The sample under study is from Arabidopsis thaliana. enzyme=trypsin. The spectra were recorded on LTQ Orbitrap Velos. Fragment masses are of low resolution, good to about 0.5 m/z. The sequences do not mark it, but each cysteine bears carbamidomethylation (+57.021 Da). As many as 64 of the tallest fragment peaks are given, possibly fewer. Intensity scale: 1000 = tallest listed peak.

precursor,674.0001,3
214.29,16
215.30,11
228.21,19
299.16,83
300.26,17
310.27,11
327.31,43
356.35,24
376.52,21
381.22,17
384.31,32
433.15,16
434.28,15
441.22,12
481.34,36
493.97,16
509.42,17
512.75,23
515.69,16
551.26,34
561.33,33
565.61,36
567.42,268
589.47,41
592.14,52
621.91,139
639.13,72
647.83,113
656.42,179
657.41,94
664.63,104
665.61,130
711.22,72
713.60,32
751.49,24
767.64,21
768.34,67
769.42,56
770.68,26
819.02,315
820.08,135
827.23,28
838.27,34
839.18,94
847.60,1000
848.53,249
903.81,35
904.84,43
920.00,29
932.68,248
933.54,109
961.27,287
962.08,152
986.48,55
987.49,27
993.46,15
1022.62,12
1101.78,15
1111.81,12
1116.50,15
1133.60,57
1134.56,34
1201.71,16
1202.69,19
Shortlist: {"VGGIGPNVSKDDLEEEFSK": "99%"}
Calculated mass: 2018.9797 Da; Matched intensity: 51%; Bonds covered: 10 of 18; Order not fixed by the main ion series: V8-D11, D12-L13, E15-K19
Fragment ions:
214.29,16 "?"
215.30,11 "?"
228.21,19 "?"
299.16,83 "a4"
300.26,17 "?"
310.27,11 "?"
327.31,43 "b4"
356.35,24 "?"
376.52,21 "?"
381.22,17 "?"
384.31,32 "b5"
433.15,16 "?"
434.28,15 "?"
441.22,12 "?"
481.34,36 "b6"
493.97,16 "?"
509.42,17 "?"
512.75,23 "b11^2"
515.69,16 "?"
551.26,34 "?"
561.33,33 "b12-18^2"
565.61,36 "?"
567.42,268 "a7"
589.47,41 "?"
592.14,52 "?"
621.91,139 "?"
639.13,72 "y5"
647.83,113 "?"
656.42,179 "?"
657.41,94 "?"
664.63,104 "?"
665.61,130 "?"
711.22,72 "?"
713.60,32 "y12^2"
751.49,24 "?"
767.64,21 "?"
768.34,67 "y6"
769.42,56 "?"
770.68,26 "y13^2"
819.02,315 "y14^2"
820.08,135 "?"
827.23,28 "?"
838.27,34 "?"
839.18,94 "?"
847.60,1000 "y15^2"
848.53,249 "?"
903.81,35 "y16^2"
904.84,43 "?"
920.00,29 "?"
932.68,248 "y17^2"
933.54,109 "?"
961.27,287 "y18^2"
962.08,152 "?"
986.48,55 "?"
987.49,27 "?"
993.46,15 "?"
1022.62,12 "?"
1101.78,15 "?"
1111.81,12 "?"
1116.50,15 "?"
1133.60,57 "?"
1134.56,34 "?"
1201.71,16 "?"
1202.69,19 "?"